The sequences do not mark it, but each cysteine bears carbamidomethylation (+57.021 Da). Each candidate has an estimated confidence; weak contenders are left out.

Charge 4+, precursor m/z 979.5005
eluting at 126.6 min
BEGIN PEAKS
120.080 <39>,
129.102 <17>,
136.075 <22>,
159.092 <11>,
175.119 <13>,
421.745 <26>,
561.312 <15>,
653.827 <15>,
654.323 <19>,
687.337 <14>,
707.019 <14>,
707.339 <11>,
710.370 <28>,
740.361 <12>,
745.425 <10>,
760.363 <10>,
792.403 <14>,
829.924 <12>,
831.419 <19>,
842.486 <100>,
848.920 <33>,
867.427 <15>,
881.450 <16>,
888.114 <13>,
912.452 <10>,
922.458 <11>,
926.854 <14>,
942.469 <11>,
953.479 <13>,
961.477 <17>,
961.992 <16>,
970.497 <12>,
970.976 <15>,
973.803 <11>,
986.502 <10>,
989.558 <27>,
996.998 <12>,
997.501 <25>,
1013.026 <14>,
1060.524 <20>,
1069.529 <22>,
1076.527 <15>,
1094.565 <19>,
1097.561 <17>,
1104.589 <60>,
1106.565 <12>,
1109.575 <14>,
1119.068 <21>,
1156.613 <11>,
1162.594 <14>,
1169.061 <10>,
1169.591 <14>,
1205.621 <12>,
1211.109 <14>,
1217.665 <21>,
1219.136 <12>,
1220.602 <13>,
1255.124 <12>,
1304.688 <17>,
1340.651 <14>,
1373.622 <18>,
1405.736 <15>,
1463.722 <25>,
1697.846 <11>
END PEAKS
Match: LRHNIGQTSSPDIYNPQAGSVTTATSLDFPALSWLR at M+1
Match probability: 80%
Could also be: LRHNIGQTSSPDIYN[+0.9840]PQAGSVTTATSLDFPALSWLR (prob. 5%); something else (prob. 15%)
Precursor neutral mass: 3913.973 Da (M+1 peak)
Matched peaks for the first candidate: y1 +R = 175.119, y4 +SWL = 561.312, y6 +AL = 745.425, y7 +P = 842.486, y7 2+ = 421.745, y8 +F = 989.558, y9 +D = 1104.589, y10 +L = 1217.665, y11 +S = 1304.688, y12 +T = 1405.736, y21 2+ = 1109.575, b10 = 1094.565, b12 2+ +PD = 653.827, b13 2+ +I = 710.370, b15 2+ +YN = 848.920, b17 2+ +PQ = 961.477, b18 2+ +A = 996.998, b24 2+ = 1255.124, y15-NH3 2+ = 831.419, b26-NH3 2+ = 1340.651, imm. F = 120.080, imm. Y = 136.075, imm. W = 159.092, b12 2+ isotope = 654.323, b18 2+ isotope = 997.501

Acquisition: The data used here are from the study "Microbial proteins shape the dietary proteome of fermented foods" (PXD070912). Conditions of this sample: material: tempeh; extract: SDS lysate, S-Trap tryptic peptides. For digestion, trypsin was used. The measurements used Orbitrap Exploris 480 as the mass spectrometer and HCD for fragmentation.